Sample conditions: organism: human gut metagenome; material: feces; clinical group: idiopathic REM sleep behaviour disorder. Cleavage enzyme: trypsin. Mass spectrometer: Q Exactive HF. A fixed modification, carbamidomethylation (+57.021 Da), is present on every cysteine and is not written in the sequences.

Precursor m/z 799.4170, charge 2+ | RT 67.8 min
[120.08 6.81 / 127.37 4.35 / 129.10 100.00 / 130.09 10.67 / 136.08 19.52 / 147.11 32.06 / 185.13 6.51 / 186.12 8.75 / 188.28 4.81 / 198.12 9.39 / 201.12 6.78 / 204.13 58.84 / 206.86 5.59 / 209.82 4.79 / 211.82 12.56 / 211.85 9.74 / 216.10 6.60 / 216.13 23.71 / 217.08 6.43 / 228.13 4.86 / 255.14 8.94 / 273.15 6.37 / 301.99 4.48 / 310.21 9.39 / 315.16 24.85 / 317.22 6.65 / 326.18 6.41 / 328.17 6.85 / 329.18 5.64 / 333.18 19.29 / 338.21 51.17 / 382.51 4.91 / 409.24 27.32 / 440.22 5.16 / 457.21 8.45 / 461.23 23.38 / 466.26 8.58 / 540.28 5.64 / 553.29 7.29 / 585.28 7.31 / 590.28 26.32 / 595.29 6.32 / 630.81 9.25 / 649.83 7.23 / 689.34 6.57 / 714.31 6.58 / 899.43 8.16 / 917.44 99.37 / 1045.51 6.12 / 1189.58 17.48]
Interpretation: (-17.03)-QIIAGSKPMVEGAEGK
Probability correct: 0.99
Modifications: cyclisation to pyroglutamate on the N-terminus; Chemical formula: C69H116N18O23S; Precursor mass error: +0.8 ppm; Share of listed intensity explained: 81%; Bond coverage: 11 of 15; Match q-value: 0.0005; Precursor neutral mass: 1596.819 Da; Residues the ladder does not order: Q1-I3, P8-M9, G12-A13
Assigned peaks: 129.10 is y1-H2O; 917.44 is y9; 204.13 is y2; 338.21 is b3; 147.11 is y1; 409.24 is b4; 590.28 is y6; 315.16 is y3-H2O; 216.13 is SK internal; 461.23 is y5; 333.18 is y3; 1189.58 is y12; 130.09 is y1-NH3; 310.21 is a3; 198.12 is SK-H2O internal; 630.81 is y13^2; 255.14 is GSK-H2O internal; 186.12 is y2-H2O; 466.26 is b5; 457.21 is PMVE internal; 899.43 is y9-H2O; 553.29 is b6; 328.17 is PMV internal; 216.10 is AGS internal; 689.34 is y7; 185.13 is IA internal; 273.15 is GSK internal; 595.29 is y12^2; 329.18 is IAGS internal